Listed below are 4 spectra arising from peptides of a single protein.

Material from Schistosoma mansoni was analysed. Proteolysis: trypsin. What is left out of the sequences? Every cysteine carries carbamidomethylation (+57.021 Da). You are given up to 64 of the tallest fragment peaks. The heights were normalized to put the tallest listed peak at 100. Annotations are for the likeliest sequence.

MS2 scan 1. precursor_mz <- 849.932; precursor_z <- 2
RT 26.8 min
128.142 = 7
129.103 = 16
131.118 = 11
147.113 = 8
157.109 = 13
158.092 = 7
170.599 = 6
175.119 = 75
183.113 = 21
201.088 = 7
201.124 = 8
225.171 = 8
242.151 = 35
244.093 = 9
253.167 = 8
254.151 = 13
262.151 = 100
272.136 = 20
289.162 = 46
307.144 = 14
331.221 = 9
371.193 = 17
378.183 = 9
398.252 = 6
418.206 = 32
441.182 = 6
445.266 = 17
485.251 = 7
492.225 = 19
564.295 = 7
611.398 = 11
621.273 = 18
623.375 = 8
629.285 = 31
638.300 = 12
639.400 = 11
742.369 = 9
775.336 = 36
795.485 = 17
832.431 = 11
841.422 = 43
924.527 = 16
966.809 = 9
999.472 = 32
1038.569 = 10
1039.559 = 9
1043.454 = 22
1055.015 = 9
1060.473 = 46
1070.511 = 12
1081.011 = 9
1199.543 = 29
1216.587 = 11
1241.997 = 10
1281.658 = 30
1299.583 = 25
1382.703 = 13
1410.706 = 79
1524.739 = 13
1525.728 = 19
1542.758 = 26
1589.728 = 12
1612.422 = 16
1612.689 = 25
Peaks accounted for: y(1)+ (175.12); y(2)+ (289.16); y(3)+ (418.21); y(6)+ (775.34); y(9)+ (1060.47); y(13)+ (1542.76); b(3)+ (398.25); b(5)+ (639.40); b(7)+ (795.49); b(8)+ (924.53); b(9)+ (1038.57); b(11)+ (1281.66); b(12)+ (1410.71); b(13)+ (1524.74); y(1)-H2O+ (157.11); y(1)-NH3+ (158.09); y(2)-NH3+ (272.14); y(9)-NH3+ (1043.45); y(13)-NH3+ (1525.73); b(2)-NH3+ (253.17); a(5)+ (611.40); a(12)+ (1382.70); precursor-NH3++ (841.42); internal LQ (242.15); internal EN (244.09)
Match: RLQQIGVENNEENR - 0.99
Likely co-fragmented peptide: ISAENDAEQLHNACK/2 at m/z 850.39, with y(1)+ (147.11); b(2)+ (201.12); y(2)+ (307.14); y(3)+ (378.18); y(4)+ (492.23); y(5)+ (629.29); y(6)+ (742.37); y(8)+ (999.47); y(9)+ (1070.51); y(11)+ (1299.58)

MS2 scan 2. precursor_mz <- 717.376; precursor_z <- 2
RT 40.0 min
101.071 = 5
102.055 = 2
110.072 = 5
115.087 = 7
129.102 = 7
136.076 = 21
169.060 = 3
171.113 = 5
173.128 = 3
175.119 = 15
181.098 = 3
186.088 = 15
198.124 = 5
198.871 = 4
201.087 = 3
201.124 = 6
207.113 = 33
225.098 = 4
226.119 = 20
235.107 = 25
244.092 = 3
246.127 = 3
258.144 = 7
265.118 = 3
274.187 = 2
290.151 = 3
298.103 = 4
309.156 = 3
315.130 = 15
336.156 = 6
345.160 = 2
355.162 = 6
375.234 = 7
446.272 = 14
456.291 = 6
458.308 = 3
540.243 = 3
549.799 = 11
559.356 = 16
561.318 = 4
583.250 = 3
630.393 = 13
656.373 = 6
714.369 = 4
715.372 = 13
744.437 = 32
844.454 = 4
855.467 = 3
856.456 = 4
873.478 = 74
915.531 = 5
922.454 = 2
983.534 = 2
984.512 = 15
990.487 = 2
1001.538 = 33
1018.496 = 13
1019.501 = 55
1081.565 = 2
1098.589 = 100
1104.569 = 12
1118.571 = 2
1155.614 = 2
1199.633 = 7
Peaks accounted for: y(1)+ (175.12); y(2)+ (274.19); y(3)+ (375.23); y(4)+ (446.27); y(5)+ (559.36); y(6)+ (630.39); y(7)+ (744.44); y(8)+ (873.48); y(9)+ (1001.54); y(10)+ (1098.59); y(10)++ (549.80); y(11)+ (1199.63); b(2)+ (235.11); b(3)+ (336.16); y(8)-H2O+ (855.47); y(8)-NH3+ (856.46); y(9)-H2O+ (983.53); y(9)-NH3+ (984.51); y(10)-NH3+ (1081.57); a(2)+ (207.11); internal TV-CO (173.13); internal NA (186.09); internal PQ-CO (198.12); internal TV (201.12); internal PQ (226.12); internal EN (244.09); internal YT (265.12); internal ENA (315.13); internal PQE (355.16); internal PQENA (540.24); immonium Q (101.07); immonium E (102.06); immonium Y (136.08)
Match: AYTPQENALATVR - 0.99

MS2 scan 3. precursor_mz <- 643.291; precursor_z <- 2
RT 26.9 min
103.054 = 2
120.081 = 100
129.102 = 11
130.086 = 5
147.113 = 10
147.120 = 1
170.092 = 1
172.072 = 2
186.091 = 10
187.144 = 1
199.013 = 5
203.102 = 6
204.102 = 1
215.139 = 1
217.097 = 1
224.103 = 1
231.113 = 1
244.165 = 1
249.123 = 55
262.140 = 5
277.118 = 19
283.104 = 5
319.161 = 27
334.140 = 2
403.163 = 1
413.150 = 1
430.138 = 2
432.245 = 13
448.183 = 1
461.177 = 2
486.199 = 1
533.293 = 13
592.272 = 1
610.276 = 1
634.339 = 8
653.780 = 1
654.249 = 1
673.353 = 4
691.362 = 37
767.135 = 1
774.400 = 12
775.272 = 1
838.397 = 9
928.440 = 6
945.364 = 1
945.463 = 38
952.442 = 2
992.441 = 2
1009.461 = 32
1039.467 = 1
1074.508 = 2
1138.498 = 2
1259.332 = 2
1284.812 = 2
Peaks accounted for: y(1)+ (147.11); y(2)+ (262.14); y(3)+ (319.16); y(4)+ (432.25); y(5)+ (533.29); y(6)+ (634.34); y(7)+ (691.36); y(8)+ (838.40); y(9)+ (952.44); y(10)+ (1009.46); y(11)+ (1138.50); b(2)+ (277.12); b(3)+ (334.14); b(4)+ (448.18); y(1)-H2O+ (129.10); y(1)-NH3+ (130.09); y(7)-H2O+ (673.35); y(8)-CH4SO+ (774.40); y(10)-CH4SO+ (945.46); y(10)-NH3+ (992.44); y(11)-CH4SO+ (1074.51); a(2)+ (249.12); internal GN (172.07); internal TL-CO (187.14); internal TT (203.10); internal TL (215.14); immonium F (120.08)
Match: FEGNM[Oxidation]GTTLGDK - 0.99

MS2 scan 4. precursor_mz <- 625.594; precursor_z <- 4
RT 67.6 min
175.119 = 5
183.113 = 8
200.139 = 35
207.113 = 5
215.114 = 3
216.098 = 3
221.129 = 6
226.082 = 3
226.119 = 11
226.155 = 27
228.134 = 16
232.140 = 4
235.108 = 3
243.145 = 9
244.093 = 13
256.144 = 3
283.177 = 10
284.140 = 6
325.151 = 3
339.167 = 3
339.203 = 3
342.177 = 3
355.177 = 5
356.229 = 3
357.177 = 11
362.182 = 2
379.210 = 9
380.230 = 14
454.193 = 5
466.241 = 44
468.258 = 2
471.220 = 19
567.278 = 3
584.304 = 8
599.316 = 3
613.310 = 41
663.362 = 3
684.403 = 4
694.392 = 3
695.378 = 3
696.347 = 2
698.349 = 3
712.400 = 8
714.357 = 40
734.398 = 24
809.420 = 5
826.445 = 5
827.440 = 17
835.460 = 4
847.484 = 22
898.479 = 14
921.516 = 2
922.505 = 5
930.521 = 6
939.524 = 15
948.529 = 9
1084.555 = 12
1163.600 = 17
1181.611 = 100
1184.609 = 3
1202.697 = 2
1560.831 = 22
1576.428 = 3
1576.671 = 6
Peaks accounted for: y(1)+ (175.12); y(2)+ (232.14); y(3)+ (379.21); y(4)+ (466.24); y(5)+ (613.31); y(6)+ (714.36); y(7)+ (827.44); y(8)+ (898.48); y(9)+ (1084.56); y(10)+ (1181.61); y(14)+ (1560.83); b(2)+ (228.13); b(3)+ (342.18); b(4)+ (471.22); b(5)+ (584.30); b(6)+ (698.35); b(7)+ (826.45); b(8)+ (939.52); y(2)-NH3+ (215.11); y(3)-NH3+ (362.18); y(6)-H2O+ (696.35); y(10)-H2O+ (1163.60); b(3)-NH3+ (325.15); b(4)-NH3+ (454.19); b(5)-NH3+ (567.28); b(7)-NH3+ (809.42); b(8)-H2O+ (921.52); b(8)-NH3+ (922.51); a(2)+ (200.14); internal FS-CO (207.11); internal NE-CO (216.10); internal NE-H2O (226.08); internal PK (226.16); internal FS (235.11); internal NK (243.15); internal NE (244.09); internal PW-CO (256.14); internal GPK (283.18); internal PW (284.14); internal LNE-H2O (339.17); internal PWA (355.18); internal INK (356.23); internal LNE (357.18); internal PGPK (380.23); internal PWAL (468.26); internal PGPKPW (663.36)
Match: NLNEINKIPGPKPWALTFSFGR - 0.99

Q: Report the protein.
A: Fructose-bisphosphate aldolase (P53442).

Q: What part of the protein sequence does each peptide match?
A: RLQQIGVENNEENR (43-56), AYTPQENALATVR (243-255), NLNEINKIPGPKPWALTFSFGR (283-304), FEGNMGTTLGDK (343-354).

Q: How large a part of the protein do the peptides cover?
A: 61 of 363 amino acid residues (17%).